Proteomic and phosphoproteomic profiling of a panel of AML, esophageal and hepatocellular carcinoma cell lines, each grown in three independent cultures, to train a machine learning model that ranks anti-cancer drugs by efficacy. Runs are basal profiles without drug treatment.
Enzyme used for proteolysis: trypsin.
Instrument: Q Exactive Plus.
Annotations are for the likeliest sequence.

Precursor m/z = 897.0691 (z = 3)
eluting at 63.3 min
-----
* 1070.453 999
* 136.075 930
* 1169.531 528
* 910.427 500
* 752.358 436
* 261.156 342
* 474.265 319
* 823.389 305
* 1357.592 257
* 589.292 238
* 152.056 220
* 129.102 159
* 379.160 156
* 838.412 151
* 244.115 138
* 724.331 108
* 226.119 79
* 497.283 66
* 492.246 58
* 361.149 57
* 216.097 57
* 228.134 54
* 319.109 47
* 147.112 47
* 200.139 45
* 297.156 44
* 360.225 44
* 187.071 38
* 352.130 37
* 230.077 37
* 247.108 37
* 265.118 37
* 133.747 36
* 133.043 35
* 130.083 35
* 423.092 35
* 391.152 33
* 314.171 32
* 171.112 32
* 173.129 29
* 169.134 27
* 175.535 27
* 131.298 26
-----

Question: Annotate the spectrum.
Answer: 147.11 [y1 +K] | 261.16 [y2 +N] | 360.23 [y3 +V] | 474.27 [y4 +N] | 589.29 [y5 +D] | 752.36 [y6 +Y] | 823.39 [y7 +A] | 910.43 [y8 +S] | 1070.45 [y9 +C[Carbamidomethyl]] | 1357.59 [y12 +GMV] | 265.12 [b2 +YT] | 379.16 [b3 +N] | 492.25 [b4 +L] | 1169.53 [b11] | 129.10 [y1-H2O] | 247.11 [b2-H2O] | 361.15 [b3-H2O] | 724.33 [b6-H2O] | 171.11 [internal IG] | 187.07 [internal GE] | 200.14 [internal NL-CO] | 216.10 [internal TN] | 228.13 [internal NL] | 230.08 [internal DN] | 319.11 [internal C[Carbamidomethyl]SA] | 352.13 [internal YGM] | 133.04 [imm. C(cam)] | 136.08 [imm. Y]

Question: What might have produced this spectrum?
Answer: YTNLSYIGEGAYGMVC[Carbamidomethyl]SAYDNVNK (prob. 0.99)